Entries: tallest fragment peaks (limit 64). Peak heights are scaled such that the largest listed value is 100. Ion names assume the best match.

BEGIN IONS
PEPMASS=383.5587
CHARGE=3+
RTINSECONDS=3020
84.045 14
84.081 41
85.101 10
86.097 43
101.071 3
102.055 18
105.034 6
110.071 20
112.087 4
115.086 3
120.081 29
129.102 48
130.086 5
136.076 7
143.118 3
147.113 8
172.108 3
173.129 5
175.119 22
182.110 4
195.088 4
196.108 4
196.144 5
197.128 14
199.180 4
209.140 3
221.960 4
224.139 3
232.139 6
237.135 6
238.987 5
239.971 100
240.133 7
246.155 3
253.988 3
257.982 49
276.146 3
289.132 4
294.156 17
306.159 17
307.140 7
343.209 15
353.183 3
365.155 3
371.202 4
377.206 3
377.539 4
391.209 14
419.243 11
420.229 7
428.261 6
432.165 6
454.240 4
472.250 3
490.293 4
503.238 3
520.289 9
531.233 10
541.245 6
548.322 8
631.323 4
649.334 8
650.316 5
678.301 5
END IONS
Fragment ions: 147.113 (y1); 307.140 (y2); 420.229 (y3); 548.322 (y4); 428.261 (y7++); 195.088 (b2); 294.156 (b3); 391.209 (b4); 196.108 (b4++); 129.102 (y1-H2O); 130.086 (y1-NH3); 289.132 (y2-H2O); 276.146 (b3-H2O); 84.081 (imm K-NH3); 86.097 (imm L/I); 110.071 (imm H)
Call: HGVPPLKLC[Carbamidomethyl]K, probability 0.99
Modified residues: carbamidomethylation on C9 | Chemical formula: C52H89N15O12S | Theoretical neutral mass: 1147.6536 Da | Bonds covered: 7 of 9 | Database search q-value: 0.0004 | Measured neutral mass: 1147.654 Da | Order not fixed by the main ion series: H1-G2, P5-L6

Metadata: Organisms in this study: Homo sapiens and Mus musculus. The digesting enzyme was trypsin. Source instrument: Q Exactive.